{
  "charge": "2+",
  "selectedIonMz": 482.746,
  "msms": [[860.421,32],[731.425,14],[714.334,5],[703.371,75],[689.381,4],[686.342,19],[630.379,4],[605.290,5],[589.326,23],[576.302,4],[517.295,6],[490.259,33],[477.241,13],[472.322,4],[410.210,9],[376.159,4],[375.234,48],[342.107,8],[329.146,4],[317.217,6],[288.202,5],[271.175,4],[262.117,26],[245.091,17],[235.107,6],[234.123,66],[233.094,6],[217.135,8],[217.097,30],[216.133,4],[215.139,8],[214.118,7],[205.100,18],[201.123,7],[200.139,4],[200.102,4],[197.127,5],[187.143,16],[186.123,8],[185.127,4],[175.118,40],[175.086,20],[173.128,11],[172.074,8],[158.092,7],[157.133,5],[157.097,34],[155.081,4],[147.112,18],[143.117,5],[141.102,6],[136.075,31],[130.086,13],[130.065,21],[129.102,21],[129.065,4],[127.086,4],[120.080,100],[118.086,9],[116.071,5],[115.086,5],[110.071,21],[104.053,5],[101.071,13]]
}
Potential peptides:
- NFNVDSIR, almost certain, 99%
Modified residues: none
Chemical formula: C41H65N13O14
Calculated monoisotopic mass: 963.4774 Da
Cleavages seen: 6 of 7
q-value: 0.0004
From protein: CCT-theta (DASC09_011280, A0AAV5QGB9)
Position in protein: 207-214
Order not fixed by the main ion series: N1-F2
Fragment matches:
175.118 → y(1)
288.202 → y(2)
375.234 → y(3)
490.259 → y(4)
589.326 → y(5)
703.371 → y(6)
262.117 → b(2)
376.159 → b(3)
158.092 → y(1)-17
271.175 → y(2)-17
686.342 → y(6)-17
245.091 → b(2)-17
234.123 → a(2)
173.128 → internal SI-28
186.123 → internal NV-28
201.123 → internal SI
214.118 → internal NV
329.146 → internal NVD
120.080 → imm F

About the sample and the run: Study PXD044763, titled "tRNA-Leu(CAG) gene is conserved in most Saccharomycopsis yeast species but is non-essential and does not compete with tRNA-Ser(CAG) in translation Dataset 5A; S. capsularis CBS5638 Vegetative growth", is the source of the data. Source species: Saccharomycopsis capsularis. Sample details: strain: CBS5638; material: cells; time: 3 days (vegetative growth); medium: YPD agar. Digestion of the proteins employed trypsin. The instrument used was Q Exactive. Charge deconvolution was applied to those fragments whose charge was readable.